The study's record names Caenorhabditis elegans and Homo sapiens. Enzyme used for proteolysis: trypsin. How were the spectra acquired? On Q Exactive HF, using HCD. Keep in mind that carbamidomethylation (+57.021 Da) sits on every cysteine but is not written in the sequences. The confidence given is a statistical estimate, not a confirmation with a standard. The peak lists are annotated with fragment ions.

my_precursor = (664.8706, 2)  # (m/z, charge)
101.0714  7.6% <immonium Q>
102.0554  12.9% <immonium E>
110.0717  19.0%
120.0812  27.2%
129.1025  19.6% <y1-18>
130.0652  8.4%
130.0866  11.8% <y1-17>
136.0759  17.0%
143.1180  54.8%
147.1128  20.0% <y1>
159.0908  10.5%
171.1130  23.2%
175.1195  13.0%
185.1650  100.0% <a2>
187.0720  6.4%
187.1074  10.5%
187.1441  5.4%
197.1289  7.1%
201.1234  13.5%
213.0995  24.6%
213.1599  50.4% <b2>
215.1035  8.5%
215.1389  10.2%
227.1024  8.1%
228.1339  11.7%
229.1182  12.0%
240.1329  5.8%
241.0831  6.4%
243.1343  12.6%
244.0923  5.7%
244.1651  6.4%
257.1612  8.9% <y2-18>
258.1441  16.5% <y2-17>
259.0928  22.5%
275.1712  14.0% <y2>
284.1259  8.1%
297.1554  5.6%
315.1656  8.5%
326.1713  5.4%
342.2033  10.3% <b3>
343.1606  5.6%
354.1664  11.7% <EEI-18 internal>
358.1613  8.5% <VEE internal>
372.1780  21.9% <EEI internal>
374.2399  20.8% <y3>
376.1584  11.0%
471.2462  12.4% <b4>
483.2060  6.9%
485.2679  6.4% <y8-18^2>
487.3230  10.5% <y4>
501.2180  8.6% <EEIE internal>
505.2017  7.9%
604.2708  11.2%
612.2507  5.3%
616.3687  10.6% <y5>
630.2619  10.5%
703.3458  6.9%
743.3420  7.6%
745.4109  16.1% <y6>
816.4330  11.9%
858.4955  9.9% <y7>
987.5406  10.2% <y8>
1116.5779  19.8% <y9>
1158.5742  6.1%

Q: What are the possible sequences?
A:
1. IVEEIEEIVQK	secure

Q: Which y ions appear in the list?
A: y1, y2, y3, y4, y5, y6, y7, y8 and y9.

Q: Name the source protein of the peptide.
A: Kettin homolog (ketn-1, V6CLP5, Caenorhabditis elegans), residues 2906 to 2916.

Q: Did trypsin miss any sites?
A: No missed sites.

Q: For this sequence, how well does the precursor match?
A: Theoretical m/z = 664.8690, thus error = +2.4 ppm.